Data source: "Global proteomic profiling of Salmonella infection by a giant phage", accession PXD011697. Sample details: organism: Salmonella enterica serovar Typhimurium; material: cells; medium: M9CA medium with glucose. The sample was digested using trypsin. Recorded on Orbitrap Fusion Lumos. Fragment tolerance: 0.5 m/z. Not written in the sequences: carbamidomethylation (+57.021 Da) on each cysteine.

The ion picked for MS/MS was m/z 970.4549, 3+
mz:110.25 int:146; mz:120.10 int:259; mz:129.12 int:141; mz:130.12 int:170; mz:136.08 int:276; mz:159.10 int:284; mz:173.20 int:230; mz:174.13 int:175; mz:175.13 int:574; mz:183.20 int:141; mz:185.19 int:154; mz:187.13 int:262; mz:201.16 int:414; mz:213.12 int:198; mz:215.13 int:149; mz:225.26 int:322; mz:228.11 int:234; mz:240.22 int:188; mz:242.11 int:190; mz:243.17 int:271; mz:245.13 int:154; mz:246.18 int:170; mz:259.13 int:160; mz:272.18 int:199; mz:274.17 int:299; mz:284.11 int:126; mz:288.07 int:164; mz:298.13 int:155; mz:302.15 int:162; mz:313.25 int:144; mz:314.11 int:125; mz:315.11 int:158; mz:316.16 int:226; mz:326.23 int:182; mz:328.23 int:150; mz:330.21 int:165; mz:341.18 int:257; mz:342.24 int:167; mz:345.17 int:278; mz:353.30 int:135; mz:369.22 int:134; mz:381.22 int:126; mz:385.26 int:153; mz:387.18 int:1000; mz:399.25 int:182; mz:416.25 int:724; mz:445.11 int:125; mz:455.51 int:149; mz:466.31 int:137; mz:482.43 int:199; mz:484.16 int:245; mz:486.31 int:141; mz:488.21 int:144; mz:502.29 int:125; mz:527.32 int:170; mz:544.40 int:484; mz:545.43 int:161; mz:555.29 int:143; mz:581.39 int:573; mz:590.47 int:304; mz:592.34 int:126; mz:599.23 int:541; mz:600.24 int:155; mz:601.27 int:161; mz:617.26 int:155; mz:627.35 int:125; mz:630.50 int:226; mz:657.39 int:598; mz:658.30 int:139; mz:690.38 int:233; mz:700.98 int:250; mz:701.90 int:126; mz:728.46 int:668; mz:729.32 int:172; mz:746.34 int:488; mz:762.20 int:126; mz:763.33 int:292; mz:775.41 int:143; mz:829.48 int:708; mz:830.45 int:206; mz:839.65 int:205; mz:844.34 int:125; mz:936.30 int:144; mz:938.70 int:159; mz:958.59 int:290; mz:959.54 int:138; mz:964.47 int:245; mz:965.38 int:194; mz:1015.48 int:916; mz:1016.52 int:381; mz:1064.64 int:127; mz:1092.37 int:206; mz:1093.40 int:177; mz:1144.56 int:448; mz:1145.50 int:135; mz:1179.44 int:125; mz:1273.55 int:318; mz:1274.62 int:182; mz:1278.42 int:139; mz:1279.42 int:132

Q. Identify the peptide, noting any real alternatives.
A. RDDPDFW(diox)QSVTGSIEEGETALQAAVR
Reliability: 0.90

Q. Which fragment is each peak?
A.
387.18  b3
1015.48  y10
416.25  y4
829.48  y8
728.46  y7
657.39  y6
175.13  y1
599.23  b5
746.34  b6
544.40  y5
1144.56  y11
1016.52  y10 iso1
1273.55  y12
590.47  b9^2+
274.17  y2
958.59  y9
345.17  y3
120.10  Imm-F
484.16  b4
690.38  b11^2+
1092.37  b8
830.45  y8 iso1
272.18  b2
399.25  y4-NH3
1274.62  y12 iso1
1093.40  b8 iso1
527.32  y5-NH3
545.43  y5 iso1
600.24  b5 iso1
328.23  y3-NH3
129.12  a1
658.30  y6 iso1
959.54  y9 iso1
1145.50  y11 iso1
1179.44  b9

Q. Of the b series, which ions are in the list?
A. b2, b3, b4, b5, b6, b8, b9 and b11.

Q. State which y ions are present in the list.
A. y1, y2, y3, y4, y5, y6, y7, y8, y9, y10, y11 and y12.